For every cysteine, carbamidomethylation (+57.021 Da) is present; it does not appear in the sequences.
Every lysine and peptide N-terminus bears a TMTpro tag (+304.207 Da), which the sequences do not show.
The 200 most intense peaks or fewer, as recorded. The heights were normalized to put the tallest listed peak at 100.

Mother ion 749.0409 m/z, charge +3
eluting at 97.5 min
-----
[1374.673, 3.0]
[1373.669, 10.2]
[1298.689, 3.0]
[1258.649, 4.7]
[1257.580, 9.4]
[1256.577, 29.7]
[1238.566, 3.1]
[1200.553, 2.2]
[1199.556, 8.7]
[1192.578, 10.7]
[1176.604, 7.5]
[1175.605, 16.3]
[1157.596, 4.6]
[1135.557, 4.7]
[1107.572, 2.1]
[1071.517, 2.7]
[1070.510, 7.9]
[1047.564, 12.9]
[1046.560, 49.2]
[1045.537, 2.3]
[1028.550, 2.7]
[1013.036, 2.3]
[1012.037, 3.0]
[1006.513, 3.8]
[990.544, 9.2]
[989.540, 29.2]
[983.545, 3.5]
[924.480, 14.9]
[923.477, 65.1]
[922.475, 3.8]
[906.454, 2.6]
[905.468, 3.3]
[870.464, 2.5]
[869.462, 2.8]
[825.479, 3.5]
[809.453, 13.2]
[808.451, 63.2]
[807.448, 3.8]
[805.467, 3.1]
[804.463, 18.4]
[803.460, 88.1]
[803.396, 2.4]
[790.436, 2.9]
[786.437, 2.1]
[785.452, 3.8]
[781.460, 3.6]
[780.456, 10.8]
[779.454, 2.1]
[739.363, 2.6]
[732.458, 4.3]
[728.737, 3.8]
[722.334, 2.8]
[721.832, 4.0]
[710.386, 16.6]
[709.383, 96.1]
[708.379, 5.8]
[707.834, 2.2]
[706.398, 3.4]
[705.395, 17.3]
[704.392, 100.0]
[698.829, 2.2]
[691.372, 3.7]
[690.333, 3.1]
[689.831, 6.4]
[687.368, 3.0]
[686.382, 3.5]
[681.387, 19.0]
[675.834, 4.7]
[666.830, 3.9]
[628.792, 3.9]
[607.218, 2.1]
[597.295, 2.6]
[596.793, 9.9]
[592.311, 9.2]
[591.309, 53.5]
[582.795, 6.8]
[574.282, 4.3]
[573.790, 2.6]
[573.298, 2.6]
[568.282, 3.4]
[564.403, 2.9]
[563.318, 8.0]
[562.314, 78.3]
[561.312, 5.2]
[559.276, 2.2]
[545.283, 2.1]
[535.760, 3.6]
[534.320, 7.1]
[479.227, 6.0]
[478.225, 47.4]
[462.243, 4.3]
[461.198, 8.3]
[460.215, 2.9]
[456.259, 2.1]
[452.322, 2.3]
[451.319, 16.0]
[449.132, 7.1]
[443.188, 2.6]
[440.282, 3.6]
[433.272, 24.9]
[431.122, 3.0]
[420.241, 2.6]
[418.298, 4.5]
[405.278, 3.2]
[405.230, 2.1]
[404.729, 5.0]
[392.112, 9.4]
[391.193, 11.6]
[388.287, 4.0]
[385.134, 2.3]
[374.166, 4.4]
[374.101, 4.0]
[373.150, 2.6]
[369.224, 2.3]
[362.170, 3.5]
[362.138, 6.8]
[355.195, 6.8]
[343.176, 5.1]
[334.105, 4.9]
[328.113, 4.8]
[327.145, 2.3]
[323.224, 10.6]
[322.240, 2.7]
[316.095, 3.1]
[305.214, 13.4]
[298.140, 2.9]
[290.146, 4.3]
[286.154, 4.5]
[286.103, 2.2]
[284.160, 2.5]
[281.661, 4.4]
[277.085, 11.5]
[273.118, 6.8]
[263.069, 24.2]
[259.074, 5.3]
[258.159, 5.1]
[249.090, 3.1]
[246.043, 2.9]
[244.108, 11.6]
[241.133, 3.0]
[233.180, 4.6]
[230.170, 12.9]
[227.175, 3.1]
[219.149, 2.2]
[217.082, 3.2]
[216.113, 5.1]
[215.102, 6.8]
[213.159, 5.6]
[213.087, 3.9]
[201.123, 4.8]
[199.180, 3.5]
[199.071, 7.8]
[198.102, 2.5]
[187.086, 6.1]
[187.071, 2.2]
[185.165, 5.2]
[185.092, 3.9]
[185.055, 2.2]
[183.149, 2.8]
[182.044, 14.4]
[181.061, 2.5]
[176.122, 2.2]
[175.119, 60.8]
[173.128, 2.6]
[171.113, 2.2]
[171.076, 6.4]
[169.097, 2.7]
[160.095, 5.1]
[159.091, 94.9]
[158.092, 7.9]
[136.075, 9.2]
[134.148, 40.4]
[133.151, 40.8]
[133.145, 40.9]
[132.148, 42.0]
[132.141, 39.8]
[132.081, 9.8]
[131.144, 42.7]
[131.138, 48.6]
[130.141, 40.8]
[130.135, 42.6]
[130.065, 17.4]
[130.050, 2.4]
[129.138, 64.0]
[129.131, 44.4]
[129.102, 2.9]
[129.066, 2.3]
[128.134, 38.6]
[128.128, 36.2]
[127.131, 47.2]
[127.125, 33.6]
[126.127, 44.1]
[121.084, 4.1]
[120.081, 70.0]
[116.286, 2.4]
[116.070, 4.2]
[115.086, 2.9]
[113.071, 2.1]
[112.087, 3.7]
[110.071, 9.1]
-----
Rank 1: QEFVDM(+15.99)EGWVLLSTDR
Probability correct: 99%
Not ruled out: none in contention
Modifications: oxidation on M6 | Chemical formula: C93[13C]7H154N22[15N]2O32S | Precursor mass error: -2.2 ppm | Intensity explained: 86% | Backbone bonds with an ion: 15 of 15 | Source protein: Laminin subunit alpha-5 (LAMA5, O15230) | Location: 1645-1660 | Neutral mass: 2244.101 Da | Residues the ladder does not order: none
Fragment assignments:
112.087	R-NH3 immonium
120.081	F immonium
121.084	F immonium isotope
126.127	reporter
127.125	reporter
127.131	reporter
128.128	reporter
128.134	reporter
129.131	reporter
129.138	reporter
130.135	reporter
130.141	reporter
131.138	reporter
131.144	reporter
132.141	reporter
132.148	reporter
133.145	reporter
133.151	reporter
134.148	reporter
158.092	y1-NH3
159.091	W immonium
160.095	W immonium isotope
173.128	int. LS-CO
175.119	y1
176.122	y1 isotope
185.165	int. VL-CO
187.071	int. EG
199.071	int. TD-H2O
199.180	int. LL-CO
201.123	int. LS
213.159	int. VL
215.102	int. VD
216.113	int. GW-CO
217.082	int. TD
227.175	int. LL
244.108	int. GW
249.090	int. M(+15.99)E-CO
258.159	int. WV-CO
259.074	int. M(+15.99)E-H2O
263.069	int. DM(+15.99)
273.118	y2-NH3
277.085	int. M(+15.99)E
286.154	int. WV
290.146	y2
305.214	whole tag
316.095	int. M(+15.99)EG-H2O
334.105	int. M(+15.99)EG
343.176	int. GWV
362.138	int. VDM(+15.99)
362.170	int. FVD
373.150	int. EGW
374.101	int. DM(+15.99)E-H2O
374.166	y3-NH3
391.193	y3
392.112	int. DM(+15.99)E
405.278	a1
433.272	b1
449.132	int. DM(+15.99)EG
456.259	int. GWVL
460.215	y4-H2O
461.198	y4-NH3
478.225	y4
479.227	y4 isotope
534.320	a2
545.283	b2-NH3
562.314	b2
563.318	b2 isotope
573.298	y5-H2O
574.282	y5-NH3
591.309	y5
592.311	y5 isotope
681.387	a3
686.382	y6-H2O
687.368	y6-NH3
691.372	b3-H2O
704.392	y6
705.395	y6 isotope
706.398	y6 2nd isotope
709.383	b3
710.386	b3 isotope
780.456	a4
781.460	a4 isotope
785.452	y7-H2O
786.437	y7-NH3
790.436	b4-H2O
803.460	y7
804.463	y7 isotope
805.467	y7 2nd isotope
808.451	b4
809.453	b4 isotope
905.468	b5-H2O
906.454	b5-NH3
923.477	b5
924.480	b5 isotope
989.540	y8
990.544	y8 isotope
1006.513	b6-CH4SO
1028.550	y9-H2O
1046.560	y9
1047.564	y9 isotope
1070.510	b6
1071.517	b6 isotope
1135.557	b7-CH4SO
1157.596	y10-H2O
1175.605	y10
1176.604	y10 isotope
1192.578	b8-CH4SO
1199.556	b7
1200.553	b7 isotope
1238.566	b8-H2O
1256.577	b8
1257.580	b8 isotope
1258.649	y11-CH4SO
1373.669	y12-CH4SO
1374.673	y12-CH4SO isotope

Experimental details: Source organism: Homo sapiens. Proteins were proteolysed with trypsin. Note that the data were acquired on Orbitrap Exploris 480 with HCD fragmentation.